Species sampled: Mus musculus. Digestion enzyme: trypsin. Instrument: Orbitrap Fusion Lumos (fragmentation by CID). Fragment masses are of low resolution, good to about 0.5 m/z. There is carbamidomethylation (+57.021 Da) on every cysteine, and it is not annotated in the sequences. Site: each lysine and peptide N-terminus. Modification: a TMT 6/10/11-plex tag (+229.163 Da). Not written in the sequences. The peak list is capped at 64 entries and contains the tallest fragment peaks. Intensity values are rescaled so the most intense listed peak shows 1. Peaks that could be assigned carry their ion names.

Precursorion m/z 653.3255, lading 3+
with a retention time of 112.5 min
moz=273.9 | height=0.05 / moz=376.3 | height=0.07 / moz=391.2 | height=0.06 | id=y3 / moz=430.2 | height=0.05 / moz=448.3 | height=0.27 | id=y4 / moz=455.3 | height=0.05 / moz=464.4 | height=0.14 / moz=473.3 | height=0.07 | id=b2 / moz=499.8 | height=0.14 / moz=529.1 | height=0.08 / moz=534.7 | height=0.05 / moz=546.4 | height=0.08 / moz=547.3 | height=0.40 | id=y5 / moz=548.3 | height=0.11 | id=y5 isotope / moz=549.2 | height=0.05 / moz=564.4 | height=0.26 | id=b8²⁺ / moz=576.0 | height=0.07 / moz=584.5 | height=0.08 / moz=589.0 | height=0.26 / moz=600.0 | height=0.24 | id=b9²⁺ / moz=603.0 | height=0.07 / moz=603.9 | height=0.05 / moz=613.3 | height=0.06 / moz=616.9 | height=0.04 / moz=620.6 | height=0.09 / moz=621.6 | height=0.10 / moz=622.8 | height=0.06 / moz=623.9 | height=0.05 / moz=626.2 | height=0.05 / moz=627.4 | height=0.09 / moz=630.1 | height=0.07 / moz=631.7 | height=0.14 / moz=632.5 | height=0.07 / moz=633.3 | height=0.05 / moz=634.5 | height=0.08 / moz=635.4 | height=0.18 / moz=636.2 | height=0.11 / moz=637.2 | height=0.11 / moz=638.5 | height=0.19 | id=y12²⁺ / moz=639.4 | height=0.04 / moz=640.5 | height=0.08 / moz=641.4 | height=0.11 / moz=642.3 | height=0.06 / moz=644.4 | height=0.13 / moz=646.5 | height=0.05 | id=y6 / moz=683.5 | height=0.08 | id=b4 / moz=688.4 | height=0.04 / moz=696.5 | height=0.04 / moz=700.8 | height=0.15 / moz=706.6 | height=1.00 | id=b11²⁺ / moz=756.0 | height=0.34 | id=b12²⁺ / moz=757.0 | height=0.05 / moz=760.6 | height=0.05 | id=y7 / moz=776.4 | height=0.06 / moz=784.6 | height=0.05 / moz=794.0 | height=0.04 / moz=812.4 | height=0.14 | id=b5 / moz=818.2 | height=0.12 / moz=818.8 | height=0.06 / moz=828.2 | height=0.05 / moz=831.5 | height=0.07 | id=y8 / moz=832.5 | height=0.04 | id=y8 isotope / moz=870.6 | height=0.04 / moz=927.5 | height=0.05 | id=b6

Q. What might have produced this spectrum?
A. NEPLEDAEANVVGSER
Estimated probability: 0.99

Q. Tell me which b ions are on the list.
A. b2, b4, b5, b6, b8, b9, b11 and b12.

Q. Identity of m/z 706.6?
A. The ion at m/z 706.6 is b11²⁺, corresponding to the first 11 residues (NEPLEDAEANV), charge 2+.